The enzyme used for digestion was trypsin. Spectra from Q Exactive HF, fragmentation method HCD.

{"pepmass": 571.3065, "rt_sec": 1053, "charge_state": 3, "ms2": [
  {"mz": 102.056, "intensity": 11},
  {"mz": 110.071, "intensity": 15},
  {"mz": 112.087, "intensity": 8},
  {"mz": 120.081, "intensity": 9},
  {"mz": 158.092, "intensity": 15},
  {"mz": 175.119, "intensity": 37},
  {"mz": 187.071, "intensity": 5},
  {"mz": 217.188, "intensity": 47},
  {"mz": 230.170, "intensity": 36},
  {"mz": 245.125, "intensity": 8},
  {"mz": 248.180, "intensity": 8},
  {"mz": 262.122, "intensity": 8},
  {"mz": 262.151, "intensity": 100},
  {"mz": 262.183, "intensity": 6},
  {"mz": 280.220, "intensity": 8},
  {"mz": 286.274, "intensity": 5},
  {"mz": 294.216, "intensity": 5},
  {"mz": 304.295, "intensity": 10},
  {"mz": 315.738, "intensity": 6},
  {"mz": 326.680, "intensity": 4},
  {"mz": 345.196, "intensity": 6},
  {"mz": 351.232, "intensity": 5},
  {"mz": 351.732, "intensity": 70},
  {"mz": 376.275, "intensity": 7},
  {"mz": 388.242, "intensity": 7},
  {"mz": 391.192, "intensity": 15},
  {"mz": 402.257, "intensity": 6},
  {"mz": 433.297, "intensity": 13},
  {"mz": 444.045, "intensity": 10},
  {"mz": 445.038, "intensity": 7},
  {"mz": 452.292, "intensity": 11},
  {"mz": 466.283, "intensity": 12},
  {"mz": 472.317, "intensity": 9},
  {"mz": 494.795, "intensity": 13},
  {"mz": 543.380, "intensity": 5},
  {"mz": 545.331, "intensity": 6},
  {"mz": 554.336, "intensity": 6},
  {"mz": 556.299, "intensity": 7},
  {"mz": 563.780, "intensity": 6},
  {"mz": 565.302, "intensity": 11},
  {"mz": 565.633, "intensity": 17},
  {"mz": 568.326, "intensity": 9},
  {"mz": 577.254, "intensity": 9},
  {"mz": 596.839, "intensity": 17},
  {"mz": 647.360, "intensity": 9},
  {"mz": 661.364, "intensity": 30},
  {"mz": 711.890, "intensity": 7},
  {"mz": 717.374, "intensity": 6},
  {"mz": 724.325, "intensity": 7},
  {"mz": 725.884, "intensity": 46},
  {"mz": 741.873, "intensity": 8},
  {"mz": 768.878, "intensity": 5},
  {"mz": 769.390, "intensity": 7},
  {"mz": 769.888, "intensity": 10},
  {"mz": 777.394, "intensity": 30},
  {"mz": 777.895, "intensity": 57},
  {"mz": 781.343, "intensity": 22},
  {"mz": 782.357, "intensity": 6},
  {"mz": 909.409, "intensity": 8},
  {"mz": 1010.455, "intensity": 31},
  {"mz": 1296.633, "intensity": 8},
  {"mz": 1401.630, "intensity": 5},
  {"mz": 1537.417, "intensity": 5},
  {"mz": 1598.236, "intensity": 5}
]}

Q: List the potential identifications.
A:
#1 [TMT6plex]-K[TMT6plex]DTQGFGEESR (confidence 0.99)

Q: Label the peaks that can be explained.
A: Imm-E at 102.06, Imm-R-NH3 at 112.09, Imm-F at 120.08, y1-NH3+ at 158.09, y1+ at 175.12, int. GE at 187.07, tag ion at 230.17, y2-NH3+ at 245.13, y2+ at 262.15, b1++ at 294.22, b2++ at 351.73, y3+ at 391.19, b3++ at 402.26, b4++ at 466.28, b5++ at 494.80, prec-H2O+++ at 565.30, prec-NH3+++ at 565.63, b6++ at 568.33, y5+ at 577.25, b7++ at 596.84, b8++ at 661.36, b9-NH3++ at 717.37, y6+ at 724.33, b9++ at 725.88, b10++ at 769.39, b10++ iso1 at 769.89, y7+ at 781.34, y8+ at 909.41, y9+ at 1010.46

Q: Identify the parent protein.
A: Small integral membrane protein 7 (Smim7, B0BN70), residues 26 to 36.

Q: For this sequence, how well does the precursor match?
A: Against the calculated m/z of 571.3054, the error is +2.0 ppm.

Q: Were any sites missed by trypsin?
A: The count is 1, after K1.

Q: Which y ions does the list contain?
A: y1, y2, y3, y5, y6, y7, y8 and y9.